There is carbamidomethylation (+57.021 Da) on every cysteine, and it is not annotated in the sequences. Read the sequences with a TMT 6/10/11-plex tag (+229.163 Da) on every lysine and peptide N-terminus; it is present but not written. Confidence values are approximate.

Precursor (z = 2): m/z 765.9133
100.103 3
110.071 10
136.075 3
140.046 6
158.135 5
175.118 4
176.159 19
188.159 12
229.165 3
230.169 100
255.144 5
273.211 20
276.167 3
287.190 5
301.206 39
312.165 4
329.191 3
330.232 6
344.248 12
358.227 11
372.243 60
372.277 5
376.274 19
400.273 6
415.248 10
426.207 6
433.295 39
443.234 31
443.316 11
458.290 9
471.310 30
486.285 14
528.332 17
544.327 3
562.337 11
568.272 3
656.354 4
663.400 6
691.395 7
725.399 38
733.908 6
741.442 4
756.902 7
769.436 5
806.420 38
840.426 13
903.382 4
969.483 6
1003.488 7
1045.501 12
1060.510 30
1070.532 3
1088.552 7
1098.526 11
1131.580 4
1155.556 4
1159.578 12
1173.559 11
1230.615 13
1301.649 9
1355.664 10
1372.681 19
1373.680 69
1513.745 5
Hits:
  AAVGYDYEGK | 0.99
Modified residues: only the fixed ones
Formula: C64[13C]8H109N13[15N]2O21
Theoretical neutral mass: 1529.8132 Da
Matched intensity: 61%
Bonds covered: 9 of 9
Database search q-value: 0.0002
Protein's organism: Nematostella vectensis
Neutral mass: 1529.812 Da
Peak identities: {"intact tag": 230.169, "b2": 372.243, "y2": 433.295, "b1": 301.206, "b6": 806.420, "y4": 725.399, "y7": 1060.510, "b3": 471.310, "a1": 273.211, "y1": 376.274, "b4": 528.332, "y9": 1230.615, "y5": 840.426, "a2": 344.248, "y8": 1159.578, "y3": 562.337, "b8": 1098.526, "a3": 443.316, "b5": 691.395, "y6": 1003.488, "precursor-18^2": 756.902, "b7": 969.483, "a5": 663.400, "b9": 1155.556, "a8": 1070.532, "imm. Y": 136.075, "y3-18": 544.327}

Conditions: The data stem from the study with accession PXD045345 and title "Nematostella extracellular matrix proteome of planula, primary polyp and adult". This sample is of Nematostella vectensis origin. The sample: material: decellularized mesoglea (extracellular matrix). The peptides result from digestion with trypsin. Run on Q Exactive.